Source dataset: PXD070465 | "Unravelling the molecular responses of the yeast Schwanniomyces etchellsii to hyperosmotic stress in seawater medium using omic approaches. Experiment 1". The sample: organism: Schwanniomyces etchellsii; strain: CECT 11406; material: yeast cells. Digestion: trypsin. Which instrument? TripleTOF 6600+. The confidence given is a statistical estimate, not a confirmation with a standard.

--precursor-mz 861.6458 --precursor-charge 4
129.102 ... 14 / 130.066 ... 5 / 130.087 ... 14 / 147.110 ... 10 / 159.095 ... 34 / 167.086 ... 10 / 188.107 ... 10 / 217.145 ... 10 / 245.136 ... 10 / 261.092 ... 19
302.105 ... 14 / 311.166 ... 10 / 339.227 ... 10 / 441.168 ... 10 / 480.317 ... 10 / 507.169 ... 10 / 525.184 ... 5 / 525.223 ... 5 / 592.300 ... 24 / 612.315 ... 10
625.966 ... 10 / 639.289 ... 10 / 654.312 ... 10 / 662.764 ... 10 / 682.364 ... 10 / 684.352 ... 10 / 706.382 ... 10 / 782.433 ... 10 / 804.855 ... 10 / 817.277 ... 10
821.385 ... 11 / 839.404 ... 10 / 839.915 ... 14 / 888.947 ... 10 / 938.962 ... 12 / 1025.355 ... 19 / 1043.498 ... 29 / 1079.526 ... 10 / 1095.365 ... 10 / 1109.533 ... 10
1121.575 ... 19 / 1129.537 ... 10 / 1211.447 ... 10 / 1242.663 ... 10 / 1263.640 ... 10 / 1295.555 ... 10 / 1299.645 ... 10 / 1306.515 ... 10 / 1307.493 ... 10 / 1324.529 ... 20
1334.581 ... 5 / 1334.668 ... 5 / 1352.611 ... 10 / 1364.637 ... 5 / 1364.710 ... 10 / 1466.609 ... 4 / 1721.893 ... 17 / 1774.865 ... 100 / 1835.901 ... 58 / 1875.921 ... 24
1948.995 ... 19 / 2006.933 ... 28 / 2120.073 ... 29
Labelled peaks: [(1774.865, "y17"), (159.095, "W immonium"), (2120.073, "y20"), (2006.933, "y19"), (1875.921, "y18"), (592.300, "y17^3"), (1324.529, "b12"), (261.092, "b2"), (1025.355, "b10"), (1121.575, "y10"), (625.966, "y18^3"), (839.404, "y16^2"), (1211.447, "b11"), (1306.515, "b12-H2O"), (1334.581, "y12-NH3")]
Proposed peptide: EMGGADEGYDWLIMTPGVGLDDKGDGLGQQYR (confidence 0.90)
Molecular formula: C148H223N39O52S2
Monoisotopic mass: 3442.5446 Da
Precursor mass error: +2.8 ppm
Explained intensity: 40%
Residues the ladder does not order: E1-M2, G3-D10, G17-D22, K23-R32